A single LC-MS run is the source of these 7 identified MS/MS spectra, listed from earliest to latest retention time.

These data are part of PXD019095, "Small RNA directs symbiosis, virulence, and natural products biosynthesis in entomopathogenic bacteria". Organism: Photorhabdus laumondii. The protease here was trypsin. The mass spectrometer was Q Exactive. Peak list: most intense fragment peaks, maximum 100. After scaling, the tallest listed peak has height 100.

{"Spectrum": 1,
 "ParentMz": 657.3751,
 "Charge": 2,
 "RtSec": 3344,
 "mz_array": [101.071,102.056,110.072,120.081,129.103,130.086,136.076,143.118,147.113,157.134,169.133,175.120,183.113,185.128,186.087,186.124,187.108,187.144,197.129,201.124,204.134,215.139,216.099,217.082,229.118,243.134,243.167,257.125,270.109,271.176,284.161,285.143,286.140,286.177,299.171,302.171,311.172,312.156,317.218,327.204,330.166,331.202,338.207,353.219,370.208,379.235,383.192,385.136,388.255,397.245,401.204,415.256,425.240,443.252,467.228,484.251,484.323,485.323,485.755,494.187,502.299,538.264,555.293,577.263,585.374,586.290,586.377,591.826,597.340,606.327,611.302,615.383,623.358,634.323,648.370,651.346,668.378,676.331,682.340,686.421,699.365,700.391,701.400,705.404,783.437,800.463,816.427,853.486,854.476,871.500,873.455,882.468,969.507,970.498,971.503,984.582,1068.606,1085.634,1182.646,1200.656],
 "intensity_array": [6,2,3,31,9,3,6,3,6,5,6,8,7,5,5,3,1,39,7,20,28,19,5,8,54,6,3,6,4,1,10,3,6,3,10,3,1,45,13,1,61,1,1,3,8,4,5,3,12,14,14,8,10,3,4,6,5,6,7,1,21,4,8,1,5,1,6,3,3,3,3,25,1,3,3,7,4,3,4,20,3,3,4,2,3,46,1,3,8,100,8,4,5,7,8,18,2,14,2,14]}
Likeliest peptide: IDTIANALNALGK
ID confidence: near certain
Annotation: 871.500 = y(9); 330.166 = b(3); 229.118 = b(2); 800.463 = y(8); 312.156 = b(3)-H2O; 187.144 = int. TI-CO; 204.134 = y(2); 615.383 = y(6); 502.299 = y(5); 201.124 = a(2); 686.421 = y(7); 215.139 = int. TI; 984.582 = y(10); 1200.656 = y(12); 401.204 = int. DTIA; 1085.634 = y(11); 317.218 = y(3); 388.255 = y(4); 425.240 = b(4)-H2O; 299.171 = int. IAN; 129.103 = y(1)-H2O; 415.256 = a(4); 854.476 = y(9)-NH3; 370.208 = int. IANA; 217.082 = int. DT; 197.129 = int. TI-H2O; 257.125 = int. ANA; 147.113 = y(1); 186.087 = int. AN; 157.134 = int. IA-CO; 185.128 = int. IA; 682.340 = b(7)-NH3; 783.437 = y(8)-NH3; 699.365 = b(7); 302.171 = a(3); 443.252 = b(4); 286.177 = int. TIA; 591.826 = y(12)-H2O 2+; 648.370 = precursor-H2O 2+; 186.124 = y(2)-H2O; 130.086 = y(1)-NH3; 611.302 = b(6)-NH3; 1182.646 = y(12)-H2O; 1068.606 = y(11)-NH3; 187.108 = y(2)-NH3

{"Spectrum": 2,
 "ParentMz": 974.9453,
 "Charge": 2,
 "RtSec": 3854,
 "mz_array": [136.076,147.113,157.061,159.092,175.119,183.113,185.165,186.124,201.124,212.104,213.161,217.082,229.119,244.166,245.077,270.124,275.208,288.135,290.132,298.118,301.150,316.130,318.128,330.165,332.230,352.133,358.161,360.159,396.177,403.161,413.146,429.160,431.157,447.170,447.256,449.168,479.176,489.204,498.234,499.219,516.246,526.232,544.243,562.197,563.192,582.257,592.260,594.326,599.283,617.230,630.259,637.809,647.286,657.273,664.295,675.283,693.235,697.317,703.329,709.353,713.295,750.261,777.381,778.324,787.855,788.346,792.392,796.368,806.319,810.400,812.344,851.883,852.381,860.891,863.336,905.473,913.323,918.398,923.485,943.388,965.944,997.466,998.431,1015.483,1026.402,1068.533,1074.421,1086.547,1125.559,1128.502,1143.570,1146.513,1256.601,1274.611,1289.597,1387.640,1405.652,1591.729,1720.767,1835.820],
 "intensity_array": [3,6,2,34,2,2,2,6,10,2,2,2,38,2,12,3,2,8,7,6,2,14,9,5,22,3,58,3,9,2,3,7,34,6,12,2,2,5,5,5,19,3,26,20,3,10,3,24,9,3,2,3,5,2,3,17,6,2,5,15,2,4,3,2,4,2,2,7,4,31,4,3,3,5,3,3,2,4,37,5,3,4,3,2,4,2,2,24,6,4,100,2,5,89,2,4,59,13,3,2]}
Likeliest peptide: IDEWMMGYLTDFDGKK
ID confidence: near certain
Annotation: 1143.570 = y(10); 1274.611 = y(11); 1405.652 = y(12); 358.161 = b(3); 229.119 = b(2); 923.485 = y(8); 431.157 = int. DEW; 159.092 = imm. W; 810.400 = y(7); 544.243 = b(4); 594.326 = y(5); 1086.547 = y(9); 332.230 = y(3); 562.197 = int. DEWM; 516.246 = a(4); 675.283 = b(5); 709.353 = y(6); 316.130 = int. EW; 1591.729 = y(13); 447.256 = y(4); 245.077 = int. DE; 201.124 = a(2); 318.128 = int. WM; 288.135 = int. EW-CO; 429.160 = int. EWM-H2O; 290.132 = int. WM-CO; 796.368 = y(13) 2+; 186.124 = int. GK; 298.118 = int. EW-H2O; 1125.559 = y(10)-H2O; 147.113 = y(1); 447.170 = int. EWM; 647.286 = a(5); 330.165 = a(3); 703.329 = y(12) 2+; 1256.601 = y(11)-H2O; 860.891 = y(14) 2+; 1026.402 = b(8); 1387.640 = y(12)-H2O; 806.319 = b(6); 918.398 = y(15) 2+; 787.855 = y(13)-NH3 2+; 136.076 = imm. Y; 563.192 = int. DEWM 13C; 863.336 = b(7); 852.381 = y(14)-NH3 2+; 637.809 = y(11) 2+; 1720.767 = y(14); 965.944 = precursor-H2O 2+; 352.133 = int. MGY; 905.473 = y(8)-H2O; 413.146 = int. DEW-H2O; 526.232 = b(4)-H2O; 851.883 = y(14)-H2O 2+; 275.208 = y(2); 788.346 = y(13)-NH3 2+ 13C; 479.176 = int. TDFD; 792.392 = y(7)-H2O; 449.168 = int. WMM; 778.324 = a(6); 217.082 = int. TD; 657.273 = b(5)-H2O; 301.150 = int. DGK; 1068.533 = y(9)-H2O

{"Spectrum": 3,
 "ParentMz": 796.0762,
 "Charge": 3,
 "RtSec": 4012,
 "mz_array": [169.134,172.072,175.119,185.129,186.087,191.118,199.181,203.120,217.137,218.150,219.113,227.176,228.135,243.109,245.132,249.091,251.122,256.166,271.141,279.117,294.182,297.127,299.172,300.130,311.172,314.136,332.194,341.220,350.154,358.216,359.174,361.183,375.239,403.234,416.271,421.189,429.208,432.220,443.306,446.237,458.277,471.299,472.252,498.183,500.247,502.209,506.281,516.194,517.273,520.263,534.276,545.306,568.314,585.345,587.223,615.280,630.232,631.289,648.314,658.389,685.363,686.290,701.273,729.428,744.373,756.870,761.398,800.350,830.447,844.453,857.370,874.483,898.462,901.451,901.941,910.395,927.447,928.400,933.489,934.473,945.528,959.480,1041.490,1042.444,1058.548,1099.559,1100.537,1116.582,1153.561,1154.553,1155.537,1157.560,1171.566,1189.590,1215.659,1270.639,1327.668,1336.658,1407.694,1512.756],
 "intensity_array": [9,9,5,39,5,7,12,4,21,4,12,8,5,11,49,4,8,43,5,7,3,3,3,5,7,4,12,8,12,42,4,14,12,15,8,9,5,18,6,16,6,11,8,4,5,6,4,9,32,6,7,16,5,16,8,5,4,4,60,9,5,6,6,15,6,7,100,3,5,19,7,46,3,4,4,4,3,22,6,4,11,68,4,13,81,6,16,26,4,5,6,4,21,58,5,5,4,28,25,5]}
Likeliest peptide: LMLINPTDSDAVGNAIIMANNAK
ID confidence: near certain
Annotation: 761.398 = y(7); 648.314 = y(6); 245.132 = b(2); 874.483 = y(8); 358.216 = b(3); 185.129 = int. AI; 517.273 = y(5); 1116.582 = y(11); 1171.566 = b(11); 217.137 = a(2); 585.345 = b(5); 1100.537 = b(10); 446.237 = y(4); 332.194 = y(3); 199.181 = int. LI-CO; 243.109 = int. GNA; 945.528 = y(9); 471.299 = b(4); 516.194 = int. PTDSD; 172.072 = int. GN; 587.223 = int. PTDSDA; 341.220 = int. LIN; 472.252 = int. MLIN; 227.176 = int. LI; 1099.559 = y(11)-NH3; 443.306 = a(4); 744.373 = y(7)-NH3; 1155.537 = b(11)-NH3 13C; 429.208 = y(4)-NH3; 1154.553 = b(11)-NH3; 1270.639 = b(12); 271.141 = int. VGN; 500.247 = y(5)-NH3; 1512.756 = b(15); 228.135 = int. IN; 568.314 = b(5)-NH3; 300.130 = int. ANN; 1215.659 = y(12); 186.087 = int. NA; 1327.668 = b(13); 901.941 = y(18) 2+ 13C; 314.136 = int. PTD; 1153.561 = b(11)-H2O; 218.150 = y(2); 631.289 = y(6)-NH3; 901.451 = y(18) 2+; 898.462 = b(8); 299.172 = int. NAI

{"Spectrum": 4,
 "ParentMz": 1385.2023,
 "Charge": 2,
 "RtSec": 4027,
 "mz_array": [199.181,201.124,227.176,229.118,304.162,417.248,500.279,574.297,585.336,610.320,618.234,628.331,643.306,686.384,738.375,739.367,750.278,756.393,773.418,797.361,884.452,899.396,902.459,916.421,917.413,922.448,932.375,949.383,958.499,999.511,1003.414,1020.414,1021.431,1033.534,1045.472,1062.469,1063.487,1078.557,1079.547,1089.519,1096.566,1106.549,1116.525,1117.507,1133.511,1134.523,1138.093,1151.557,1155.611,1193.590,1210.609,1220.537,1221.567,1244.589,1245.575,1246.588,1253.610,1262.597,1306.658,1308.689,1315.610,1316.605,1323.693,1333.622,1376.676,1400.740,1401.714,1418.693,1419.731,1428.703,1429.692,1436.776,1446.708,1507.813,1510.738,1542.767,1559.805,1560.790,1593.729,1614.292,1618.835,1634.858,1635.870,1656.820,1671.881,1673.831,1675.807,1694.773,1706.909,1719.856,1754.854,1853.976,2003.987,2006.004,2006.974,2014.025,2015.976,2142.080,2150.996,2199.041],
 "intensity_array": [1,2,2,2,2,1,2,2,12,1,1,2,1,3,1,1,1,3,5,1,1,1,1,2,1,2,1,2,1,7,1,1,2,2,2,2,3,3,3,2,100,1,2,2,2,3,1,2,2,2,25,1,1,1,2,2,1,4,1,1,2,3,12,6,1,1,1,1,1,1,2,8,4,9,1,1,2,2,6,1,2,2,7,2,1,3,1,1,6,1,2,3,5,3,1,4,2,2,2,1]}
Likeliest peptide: LSLADQQC[+57.0215]FAQALLNPPESTPALER
ID confidence: near certain
Annotation: 1096.566 = y(10); 1210.609 = y(11); 1323.693 = y(12); 585.336 = y(5); 1507.813 = y(14); 1436.776 = y(13); 999.511 = y(9); 1635.870 = y(15); 1333.622 = b(12); 1706.909 = y(16); 773.418 = y(7); 1262.597 = b(11); 2014.025 = y(18); 1446.708 = b(13); 1134.523 = b(10); 1079.547 = y(10)-NH3; 1673.831 = b(15); 1078.557 = y(10)-H2O; 1853.976 = y(17); 686.384 = y(6); 1063.487 = b(9); 756.393 = b(7); 1316.605 = b(12)-NH3; 1116.525 = b(10)-H2O; 1618.835 = y(15)-NH3; 1315.610 = b(12)-H2O; 227.176 = int. LL; 304.162 = y(2); 1656.820 = b(15)-NH3; 916.421 = b(8); 1193.590 = y(11)-NH3; 1429.692 = b(13)-NH3; 1045.472 = b(9)-H2O; 201.124 = b(2); 1117.507 = b(10)-NH3; 628.331 = b(6); 2142.080 = y(19); 902.459 = y(8); 199.181 = int. LL-CO; 1428.703 = b(13)-H2O; 1542.767 = b(14)-NH3; 738.375 = b(7)-H2O; 884.452 = y(8)-H2O; 417.248 = y(3); 1306.658 = y(12)-NH3; 610.320 = b(6)-H2O; 1376.676 = precursor-NH3 2+; 739.367 = b(7)-NH3; 917.413 = b(8) 13C; 1418.693 = a(13); 899.396 = b(8)-NH3

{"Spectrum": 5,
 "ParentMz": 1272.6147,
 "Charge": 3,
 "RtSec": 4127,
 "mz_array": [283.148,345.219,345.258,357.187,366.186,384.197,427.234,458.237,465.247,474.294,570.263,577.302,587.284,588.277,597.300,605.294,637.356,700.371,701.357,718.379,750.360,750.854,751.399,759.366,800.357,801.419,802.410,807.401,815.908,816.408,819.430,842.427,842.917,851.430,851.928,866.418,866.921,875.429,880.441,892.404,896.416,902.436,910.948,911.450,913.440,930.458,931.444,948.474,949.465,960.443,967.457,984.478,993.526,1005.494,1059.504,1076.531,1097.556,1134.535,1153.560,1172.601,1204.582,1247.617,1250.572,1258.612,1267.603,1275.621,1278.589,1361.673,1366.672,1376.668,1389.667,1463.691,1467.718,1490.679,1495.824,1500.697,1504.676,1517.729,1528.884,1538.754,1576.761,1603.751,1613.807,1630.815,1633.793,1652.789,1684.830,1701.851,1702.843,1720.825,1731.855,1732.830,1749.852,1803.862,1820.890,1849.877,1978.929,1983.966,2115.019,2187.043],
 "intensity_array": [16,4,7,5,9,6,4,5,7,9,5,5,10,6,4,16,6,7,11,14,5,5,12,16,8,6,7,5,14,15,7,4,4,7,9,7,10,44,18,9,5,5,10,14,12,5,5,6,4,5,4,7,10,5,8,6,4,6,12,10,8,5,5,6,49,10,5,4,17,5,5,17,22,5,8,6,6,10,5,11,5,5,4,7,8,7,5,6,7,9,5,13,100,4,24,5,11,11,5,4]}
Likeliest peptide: IENTFLTEQQANQLAMYAPNATVNC[+57.0215]IENYEVVK
ID confidence: near certain
Annotation: 1749.852 = y(15); 1267.603 = y(10); 875.429 = y(15) 2+; 1820.890 = y(16); 1467.718 = y(12); 880.441 = y(7); 1366.672 = y(11); 605.294 = b(5); 718.379 = b(6); 911.450 = y(16) 2+ 13C; 1732.830 = y(15)-NH3; 1153.560 = y(9); 751.399 = y(6); 1983.966 = y(17); 1978.929 = b(17)-NH3; 1538.754 = y(13); 701.357 = b(6)-NH3; 910.948 = y(16) 2+; 993.526 = y(8); 866.921 = y(15)-NH3 2+; 587.284 = b(5)-H2O; 1517.729 = b(13); 1275.621 = b(11); 474.294 = y(4); 1204.582 = b(10); 1059.504 = b(9)-NH3; 802.410 = b(7)-NH3; 700.371 = b(6)-H2O; 1702.843 = b(15) 13C; 866.418 = y(15)-H2O 2+; 1652.789 = y(14); 819.430 = b(7); 1630.815 = b(14); 948.474 = b(8); 801.419 = b(7)-H2O; 1076.531 = b(9); 637.356 = y(5); 588.277 = b(5)-H2O 13C; 1258.612 = b(11)-NH3; 1701.851 = b(15); 1500.697 = b(13)-NH3; 1389.667 = b(12); 577.302 = a(5); 1684.830 = b(15)-NH3; 930.458 = b(8)-H2O; 931.444 = b(8)-NH3; 1250.572 = y(10)-NH3; 1247.617 = a(11); 902.436 = y(16)-NH3 2+; 1731.855 = y(15)-H2O; 1803.862 = y(16)-NH3; 427.234 = int. ANQL; 949.465 = b(8) 13C; 597.300 = int. PNATVN; 1361.673 = a(12)

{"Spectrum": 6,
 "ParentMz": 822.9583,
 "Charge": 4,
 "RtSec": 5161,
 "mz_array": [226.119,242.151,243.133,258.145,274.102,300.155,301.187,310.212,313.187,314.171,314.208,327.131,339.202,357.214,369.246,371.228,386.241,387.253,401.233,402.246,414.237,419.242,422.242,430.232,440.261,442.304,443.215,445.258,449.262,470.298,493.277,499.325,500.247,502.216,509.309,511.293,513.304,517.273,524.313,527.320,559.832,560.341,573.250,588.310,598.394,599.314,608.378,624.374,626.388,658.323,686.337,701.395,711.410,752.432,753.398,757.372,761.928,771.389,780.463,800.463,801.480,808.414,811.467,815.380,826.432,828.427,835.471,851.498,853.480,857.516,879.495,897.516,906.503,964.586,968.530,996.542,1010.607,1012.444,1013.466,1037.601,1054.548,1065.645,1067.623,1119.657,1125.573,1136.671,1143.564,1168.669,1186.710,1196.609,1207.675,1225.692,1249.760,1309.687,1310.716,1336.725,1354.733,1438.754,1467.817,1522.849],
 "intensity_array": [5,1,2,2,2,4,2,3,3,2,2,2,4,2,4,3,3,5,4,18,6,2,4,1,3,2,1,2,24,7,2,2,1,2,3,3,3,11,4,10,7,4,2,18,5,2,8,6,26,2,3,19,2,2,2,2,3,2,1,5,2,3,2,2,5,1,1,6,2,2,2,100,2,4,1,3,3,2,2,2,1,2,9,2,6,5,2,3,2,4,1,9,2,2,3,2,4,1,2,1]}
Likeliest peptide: IVTGVGVPQITAISDAVEALEGTGIPVIADGGIR
ID confidence: near certain
Annotation: 897.516 = y(9); 626.388 = b(7); 449.262 = y(9) 2+; 701.395 = y(7); 588.310 = y(6); 402.246 = y(4); 517.273 = y(5); 527.320 = b(6); 1067.623 = y(11); 1225.692 = y(13); 608.378 = b(7)-H2O; 470.298 = b(5); 414.237 = int. QITA; 851.498 = b(9); 624.374 = int. PQITAI; 598.394 = a(7); 226.119 = int. PQ; 1136.671 = b(12); 800.463 = y(8); 1354.733 = y(14); 339.202 = int. PQI; 964.586 = b(10); 300.155 = int. AVE; 1010.607 = y(10); 371.228 = b(4); 310.212 = int. IPV; 509.309 = b(6)-H2O; 511.293 = int. PQITA; 1168.669 = y(12); 313.187 = int. GVGV; 258.145 = int. VTG; 1249.760 = b(13); 314.208 = b(3); 274.102 = int. SDA; 442.304 = a(5); 243.133 = int. LE; 1467.817 = y(15); 801.480 = y(8) 13C; 499.325 = a(6); 357.214 = int. VTGV; 314.171 = int. EAL; 1336.725 = y(14)-H2O; 242.151 = int. QI; 1207.675 = y(13)-H2O; 500.247 = y(5)-NH3; 1522.849 = b(16); 443.215 = int. EALE

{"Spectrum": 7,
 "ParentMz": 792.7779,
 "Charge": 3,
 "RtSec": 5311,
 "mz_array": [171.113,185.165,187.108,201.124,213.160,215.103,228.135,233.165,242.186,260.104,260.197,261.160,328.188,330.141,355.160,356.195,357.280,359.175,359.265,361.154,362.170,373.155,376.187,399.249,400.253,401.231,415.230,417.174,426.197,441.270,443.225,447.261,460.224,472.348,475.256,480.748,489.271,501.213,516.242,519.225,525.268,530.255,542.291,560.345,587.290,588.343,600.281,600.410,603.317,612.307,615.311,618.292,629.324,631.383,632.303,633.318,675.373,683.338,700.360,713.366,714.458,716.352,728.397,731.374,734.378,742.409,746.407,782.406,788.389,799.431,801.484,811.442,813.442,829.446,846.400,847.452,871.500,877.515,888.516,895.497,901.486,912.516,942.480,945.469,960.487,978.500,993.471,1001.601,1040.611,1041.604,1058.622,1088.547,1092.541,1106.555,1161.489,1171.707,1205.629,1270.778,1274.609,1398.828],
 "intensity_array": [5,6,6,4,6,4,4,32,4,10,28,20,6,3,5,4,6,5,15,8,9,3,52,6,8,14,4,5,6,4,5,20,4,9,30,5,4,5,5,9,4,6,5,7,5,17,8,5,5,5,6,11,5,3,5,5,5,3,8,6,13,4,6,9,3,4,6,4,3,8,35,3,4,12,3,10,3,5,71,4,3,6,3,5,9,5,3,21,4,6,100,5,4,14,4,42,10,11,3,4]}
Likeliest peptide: LFDVISATMQVLGLSSNQLVLK
ID confidence: near certain
Annotation: 1058.622 = y(10); 888.516 = y(8); 376.187 = b(3); 1171.707 = y(11); 801.484 = y(7); 233.165 = a(2); 475.256 = b(4); 260.197 = y(2); 1001.601 = y(9); 447.261 = a(4); 261.160 = b(2); 588.343 = b(5); 359.265 = y(3); 1106.555 = b(10); 714.458 = y(6); 829.446 = b(8)-H2O; 1270.778 = y(12); 260.104 = int. MQ; 1205.629 = b(11); 847.452 = b(8); 472.348 = y(4); 960.487 = b(9)-H2O; 362.170 = int. FDV; 361.154 = int. TMQ; 560.345 = a(5); 328.188 = int. DVI; 187.108 = int. DV-CO; 185.165 = int. VI-CO; 728.397 = b(7)-H2O; 213.160 = int. VI; 746.407 = b(7); 1041.604 = y(10)-NH3; 978.500 = b(9); 675.373 = b(6); 359.175 = int. MQV; 1088.547 = b(10)-H2O; 171.113 = int. LG; 443.225 = int. SNQL; 600.410 = y(5); 417.174 = int. SSNQ; 460.224 = int. TMQV; 1040.611 = y(10)-H2O; 201.124 = int. IS; 242.186 = y(2)-H2O; 1398.828 = y(13); 215.103 = int. DV; 228.135 = int. QV; 356.195 = int. NQL; 330.141 = int. SNQ